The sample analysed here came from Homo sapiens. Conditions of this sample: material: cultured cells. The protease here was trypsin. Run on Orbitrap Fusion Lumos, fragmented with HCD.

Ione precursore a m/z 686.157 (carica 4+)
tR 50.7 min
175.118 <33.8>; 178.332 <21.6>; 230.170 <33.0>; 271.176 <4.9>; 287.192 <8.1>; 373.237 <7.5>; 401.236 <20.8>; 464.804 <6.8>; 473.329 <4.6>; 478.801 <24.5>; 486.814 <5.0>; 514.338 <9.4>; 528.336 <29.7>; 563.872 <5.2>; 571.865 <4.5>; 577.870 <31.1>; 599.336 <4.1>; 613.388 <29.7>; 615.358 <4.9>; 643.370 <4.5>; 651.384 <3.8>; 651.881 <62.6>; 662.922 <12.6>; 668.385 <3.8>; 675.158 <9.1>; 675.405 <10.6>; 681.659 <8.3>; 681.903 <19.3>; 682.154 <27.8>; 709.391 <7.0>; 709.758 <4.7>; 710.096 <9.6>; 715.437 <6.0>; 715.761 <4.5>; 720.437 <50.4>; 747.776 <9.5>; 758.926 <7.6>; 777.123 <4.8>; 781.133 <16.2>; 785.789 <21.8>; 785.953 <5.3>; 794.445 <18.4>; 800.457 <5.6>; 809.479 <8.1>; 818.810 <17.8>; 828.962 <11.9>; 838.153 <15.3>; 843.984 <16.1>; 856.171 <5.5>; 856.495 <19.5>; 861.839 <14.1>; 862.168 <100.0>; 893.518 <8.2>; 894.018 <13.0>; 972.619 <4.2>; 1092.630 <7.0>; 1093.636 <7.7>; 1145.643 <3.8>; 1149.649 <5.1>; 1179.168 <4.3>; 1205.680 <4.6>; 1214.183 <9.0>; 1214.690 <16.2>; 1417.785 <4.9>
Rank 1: [TMT6plex]-GNPTK[TMT6plex]VVAVDC[Carbamidomethyl]GIK[TMT6plex]NNVIR
Assignment confidence: 99%
Formula: C111[13C]12H212N31[15N]3O33S; Protein match: Carbamoyl-phosphate synthase [ammonia], mitochondrial (CPS1, P31327); Position in protein: 215-233; Organism: Homo sapiens; Precursor neutral mass: 2740.599 Da; Residues whose order the peaks leave open: P3-T4
Marked peaks:
- 175.118: y1
- 230.170: tag ion
- 271.176: y2-NH3
- 287.192: b1
- 373.237: a2
- 401.236: b2
- 478.801: b5++
- 486.814: y6++
- 528.336: b6++
- 571.865: y8++
- 577.870: b7++
- 599.336: b4
- 613.388: b8++
- 615.358: y5
- 643.370: y9-NH3++
- 651.881: y9++
- 662.922: b9++
- 681.659: p-H2O++++
- 681.903: p-NH3++++
- 682.154: p-NH3++++ isotope
- 709.391: y10++
- 709.758: b14+++
- 710.096: b14+++ isotope
- 720.437: b10++
- 747.776: b15+++
- 758.926: y11++
- 781.133: y17+++
- 785.789: b16+++
- 794.445: y12++
- 800.457: b11++
- 818.810: b17+++
- 828.962: b12++
- 843.984: y13++
- 893.518: y14++
- 894.018: y14++ isotope
- 972.619: y6
- 1417.785: y10